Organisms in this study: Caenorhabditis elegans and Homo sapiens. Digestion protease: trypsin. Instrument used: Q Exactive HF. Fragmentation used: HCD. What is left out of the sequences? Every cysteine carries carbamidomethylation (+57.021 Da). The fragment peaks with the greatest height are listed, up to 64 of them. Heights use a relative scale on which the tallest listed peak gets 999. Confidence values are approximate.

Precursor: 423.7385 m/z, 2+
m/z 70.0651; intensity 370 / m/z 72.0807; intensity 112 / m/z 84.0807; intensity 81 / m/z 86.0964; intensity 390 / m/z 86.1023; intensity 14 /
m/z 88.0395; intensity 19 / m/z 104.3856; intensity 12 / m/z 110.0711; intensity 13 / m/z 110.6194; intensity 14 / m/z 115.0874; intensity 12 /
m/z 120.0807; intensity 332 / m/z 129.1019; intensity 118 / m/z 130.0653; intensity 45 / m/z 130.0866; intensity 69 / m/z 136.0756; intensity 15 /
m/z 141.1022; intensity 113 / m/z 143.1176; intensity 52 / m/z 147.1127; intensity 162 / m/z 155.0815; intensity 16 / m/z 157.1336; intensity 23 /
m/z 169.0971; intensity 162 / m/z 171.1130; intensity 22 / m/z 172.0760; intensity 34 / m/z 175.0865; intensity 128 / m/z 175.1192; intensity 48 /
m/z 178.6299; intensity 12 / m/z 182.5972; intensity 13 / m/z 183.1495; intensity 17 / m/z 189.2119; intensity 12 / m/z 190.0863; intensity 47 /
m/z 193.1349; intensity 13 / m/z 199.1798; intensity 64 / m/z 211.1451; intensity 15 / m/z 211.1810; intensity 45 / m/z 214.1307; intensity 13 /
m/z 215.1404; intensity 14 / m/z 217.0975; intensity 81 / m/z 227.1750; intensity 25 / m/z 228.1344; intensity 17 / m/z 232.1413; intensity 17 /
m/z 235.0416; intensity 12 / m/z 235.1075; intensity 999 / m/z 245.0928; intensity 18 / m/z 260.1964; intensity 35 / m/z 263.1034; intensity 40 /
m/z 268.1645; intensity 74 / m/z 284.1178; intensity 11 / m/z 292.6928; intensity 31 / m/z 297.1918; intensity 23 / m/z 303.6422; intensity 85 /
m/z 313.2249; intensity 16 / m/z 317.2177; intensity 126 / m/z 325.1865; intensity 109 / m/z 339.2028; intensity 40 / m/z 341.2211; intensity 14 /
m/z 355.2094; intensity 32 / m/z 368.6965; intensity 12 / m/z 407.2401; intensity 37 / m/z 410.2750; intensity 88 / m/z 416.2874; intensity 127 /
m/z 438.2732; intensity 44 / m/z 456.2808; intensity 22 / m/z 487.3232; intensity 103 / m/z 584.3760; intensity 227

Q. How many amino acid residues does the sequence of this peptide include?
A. 8 residues long.

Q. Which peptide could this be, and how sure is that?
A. DFPAVGLK
Assignment confidence: 99%

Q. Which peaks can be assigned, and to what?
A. 70.0651 [immonium P] | 72.0807 [immonium V] | 84.0807 [immonium K-NH3] | 86.0964 [immonium L/I] | 88.0395 [a1] | 120.0807 [immonium F] | 129.1019 [y1-H2O] | 130.0866 [y1-NH3] | 141.1022 [int. PA-CO] | 143.1176 [int. AV-CO] | 147.1127 [y1] | 169.0971 [int. PA] | 171.1130 [int. AV] | 228.1344 [int. AVG] | 235.1075 [a2] | 245.0928 [b2-H2O] | 260.1964 [y2] | 263.1034 [b2] | 268.1645 [int. PAV] | 292.6928 [y6 2+] | 317.2177 [y3] | 325.1865 [int. PAVG] | 416.2874 [y4] | 438.2732 [int. PAVGL] | 487.3232 [y5] | 584.3760 [y6]

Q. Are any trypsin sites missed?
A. Count: 0.

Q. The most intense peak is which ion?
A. The peak at m/z 235.1075 is a2: the first 2 residues (DF), charge 1+, minus CO.

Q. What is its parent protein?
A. Glycoprotein-N-acetylgalactosamine 3-beta-galactosyltransferase 1 (C1GALT1, Q9NS00, Homo sapiens), residues 128 to 135.

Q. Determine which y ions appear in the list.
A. y1, y2, y3, y4, y5 and y6.